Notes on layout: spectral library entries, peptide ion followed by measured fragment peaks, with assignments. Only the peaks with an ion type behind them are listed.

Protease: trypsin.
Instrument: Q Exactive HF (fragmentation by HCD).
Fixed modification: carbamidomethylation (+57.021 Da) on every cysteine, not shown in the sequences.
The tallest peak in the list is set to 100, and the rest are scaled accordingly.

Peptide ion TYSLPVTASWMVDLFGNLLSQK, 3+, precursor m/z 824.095
m=120.081 h=75 = imm F, m=129.102 h=20 = y1-H2O, m=130.086 h=16 = y1-NH3, m=136.075 h=39 = imm Y, m=147.112 h=29 = y1
m=159.092 h=66 = imm W, m=169.134 h=22 = int. PV-CO, m=173.128 h=14 = int. SL-CO, m=197.129 h=18 = int. PV, m=201.125 h=25 = int. SL
m=216.098 h=13 = int. SQ, m=237.123 h=100 = a2, m=265.117 h=57 = b2, m=275.172 h=13 = y2, m=280.166 h=11 = int. SLP-H2O
m=298.176 h=26 = int. SLP, m=334.139 h=86 = b3-H2O, m=352.150 h=42 = b3, m=362.204 h=91 = y3, m=447.224 h=27 = b4-H2O
m=456.247 h=16 = int. PVTAS, m=475.286 h=35 = y4, m=588.368 h=14 = y5, m=661.344 h=12 = b6, m=702.412 h=20 = y6
m=742.407 h=11 = y7-NH3, m=759.438 h=93 = y7, m=815.415 h=15 = b8-H2O, m=902.461 h=18 = b9-H2O, m=906.504 h=84 = y8
m=1019.589 h=28 = y9, m=1088.552 h=14 = b10-H2O, m=1134.617 h=64 = y10, m=1233.679 h=35 = y11, m=1364.720 h=16 = y12
Est. probability: 0.99

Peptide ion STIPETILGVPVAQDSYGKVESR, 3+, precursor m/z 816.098
m=136.075 h=10 = imm Y, m=169.133 h=10 = int. VP-CO, m=171.076 h=9 = b2-H2O, m=175.119 h=7 = y1, m=187.144 h=5 = int. TI-CO
m=189.087 h=12 = b2, m=197.128 h=8 = int. VP, m=199.107 h=14 = int. PE-CO, m=215.139 h=5 = int. TI, m=227.102 h=26 = int. PE
m=262.151 h=11 = y2, m=268.165 h=6 = int. PVA, m=284.162 h=18 = b3-H2O, m=310.139 h=15 = int. PET-H2O, m=328.149 h=29 = int. PET
m=391.194 h=5 = y3, m=441.233 h=18 = int. TIPE, m=490.262 h=5 = y4, m=511.248 h=5 = int. PVAQD, m=554.318 h=9 = int. PETIL
m=611.337 h=10 = int. PETILG, m=620.302 h=13 = y11^2+, m=675.380 h=9 = y6, m=715.710 h=8 = y20^3+, m=718.361 h=100 = y13^2+
m=767.897 h=8 = y14^2+, m=796.407 h=28 = y15^2+, m=838.443 h=5 = y7, m=852.950 h=23 = y16^2+, m=909.490 h=6 = y17^2+
m=925.471 h=15 = y8, m=960.008 h=9 = y18^2+, m=1040.499 h=14 = y9, m=1073.068 h=12 = y20^2+, m=1168.558 h=14 = y10
m=1239.594 h=20 = y11, m=1435.718 h=81 = y13, m=1591.807 h=14 = y15, m=1704.894 h=5 = y16
Est. probability: 0.99

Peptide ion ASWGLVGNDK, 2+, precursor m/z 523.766
m=129.102 h=46 = y1-H2O, m=130.086 h=11 = y1-NH3, m=131.081 h=12 = a2, m=143.118 h=15 = int. GL-CO, m=147.113 h=21 = y1
m=159.076 h=13 = b2, m=159.091 h=100 = imm W, m=171.112 h=6 = int. GL, m=244.107 h=9 = int. WG, m=246.124 h=11 = int. SW-CO
m=262.141 h=11 = y2, m=274.118 h=10 = int. SW, m=327.144 h=5 = b3-H2O, m=331.141 h=6 = int. SWG, m=376.183 h=10 = y3
m=384.167 h=5 = b4-H2O, m=416.177 h=5 = y4-NH3, m=433.204 h=43 = y4, m=436.219 h=22 = y8-NH3^2+, m=532.271 h=38 = y5
m=645.354 h=19 = y6, m=702.377 h=86 = y7, m=888.458 h=14 = y8
Est. probability: 0.99

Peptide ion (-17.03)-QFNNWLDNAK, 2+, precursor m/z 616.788
m=120.081 h=100 = imm F, m=129.102 h=32 = y1-H2O, m=130.086 h=17 = y1-NH3, m=147.113 h=28 = y1, m=159.091 h=20 = imm W
m=200.139 h=6 = y2-H2O, m=201.123 h=5 = y2-NH3, m=218.150 h=14 = y2, m=229.093 h=8 = int. NN, m=230.076 h=4 = int. DN
m=231.113 h=26 = a2, m=259.108 h=9 = b2, m=315.169 h=4 = y3-NH3, m=332.193 h=17 = y3, m=343.161 h=4 = int. LDN
m=373.149 h=11 = b3, m=414.197 h=4 = int. LDNA, m=430.193 h=6 = y4-NH3, m=447.219 h=30 = y4, m=470.165 h=8 = b4-NH3
m=487.191 h=8 = b4, m=560.303 h=38 = y5, m=608.273 h=11 = precursor-NH3^2+, m=656.245 h=5 = b5-NH3, m=673.267 h=7 = b5
m=746.383 h=17 = y6, m=860.427 h=6 = y7, m=998.398 h=4 = b8-NH3
Est. probability: 0.99

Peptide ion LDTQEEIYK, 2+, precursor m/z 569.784
m=129.102 h=59 = y1-H2O, m=130.086 h=23 = y1-NH3, m=136.075 h=48 = imm Y, m=147.113 h=54 = y1, m=189.087 h=35 = int. DT-CO
m=201.123 h=100 = a2, m=212.104 h=8 = int. TQ-H2O, m=217.081 h=8 = int. DT, m=229.118 h=58 = b2, m=230.113 h=26 = int. TQ
m=259.091 h=9 = int. EE, m=292.166 h=7 = y2-H2O, m=302.171 h=14 = a3, m=310.176 h=52 = y2, m=372.177 h=11 = int. EEI
m=387.149 h=9 = int. QEE, m=423.259 h=22 = y3, m=488.196 h=20 = int. TQEE, m=504.235 h=13 = y8-H2O^2+, m=552.298 h=24 = y4
m=663.339 h=8 = y5-H2O, m=681.347 h=50 = y5, m=716.311 h=8 = b6, m=792.378 h=24 = y6-NH3, m=809.402 h=28 = y6
m=910.451 h=74 = y7, m=1007.466 h=20 = y8-H2O, m=1025.477 h=72 = y8
Est. probability: 0.99